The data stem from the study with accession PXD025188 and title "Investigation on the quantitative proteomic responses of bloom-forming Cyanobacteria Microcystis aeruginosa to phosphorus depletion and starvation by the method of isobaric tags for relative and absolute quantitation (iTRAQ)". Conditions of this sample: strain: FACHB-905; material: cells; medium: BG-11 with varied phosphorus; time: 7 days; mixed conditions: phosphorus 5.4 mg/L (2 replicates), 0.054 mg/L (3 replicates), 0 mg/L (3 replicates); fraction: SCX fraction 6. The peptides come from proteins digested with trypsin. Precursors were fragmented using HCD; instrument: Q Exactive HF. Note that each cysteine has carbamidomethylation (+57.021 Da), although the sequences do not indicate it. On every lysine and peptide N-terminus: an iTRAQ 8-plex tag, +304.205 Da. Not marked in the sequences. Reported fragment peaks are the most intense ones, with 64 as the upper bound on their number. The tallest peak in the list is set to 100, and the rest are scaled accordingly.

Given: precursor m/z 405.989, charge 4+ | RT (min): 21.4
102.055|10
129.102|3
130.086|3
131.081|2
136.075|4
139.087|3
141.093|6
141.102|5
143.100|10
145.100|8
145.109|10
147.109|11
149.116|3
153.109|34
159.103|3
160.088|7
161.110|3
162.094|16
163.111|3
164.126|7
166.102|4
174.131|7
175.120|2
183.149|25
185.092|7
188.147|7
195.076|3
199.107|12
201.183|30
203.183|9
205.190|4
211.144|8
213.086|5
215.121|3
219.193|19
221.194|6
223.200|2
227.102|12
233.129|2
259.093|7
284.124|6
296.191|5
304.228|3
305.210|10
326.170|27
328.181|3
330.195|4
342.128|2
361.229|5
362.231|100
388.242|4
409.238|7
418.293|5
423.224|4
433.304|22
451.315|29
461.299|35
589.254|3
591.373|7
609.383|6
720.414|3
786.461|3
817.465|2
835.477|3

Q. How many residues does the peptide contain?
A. A total of 10 residues.

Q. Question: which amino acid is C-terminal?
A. Lysine, K.

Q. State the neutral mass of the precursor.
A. Evaluating 4 × (m/z − 1.00728) gives 1619.927 Da.

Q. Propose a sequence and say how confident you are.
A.
- GVPLDPEGTK [almost certain, 99%]

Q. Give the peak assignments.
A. 451.315 = y1+, 609.383 = y3+, 835.477 = y5+, 362.231 = b1+, 461.299 = b2+, 786.461 = b5+, 591.373 = y3-H2O+, 296.191 = y3-H2O++, 720.414 = y4-H2O+, 817.465 = y5-H2O+, 409.238 = y5-H2O++, 433.304 = a2+, 284.124 = int. PEG, 326.170 = int. PLD, 342.128 = int. DPE, 423.224 = int. PLDP, 102.055 = immonium E, 305.210 = intact tag

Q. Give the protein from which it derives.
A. Transcriptional regulator (MAE_13690, B0JU03), residues 60 to 69.

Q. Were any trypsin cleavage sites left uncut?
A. No, none.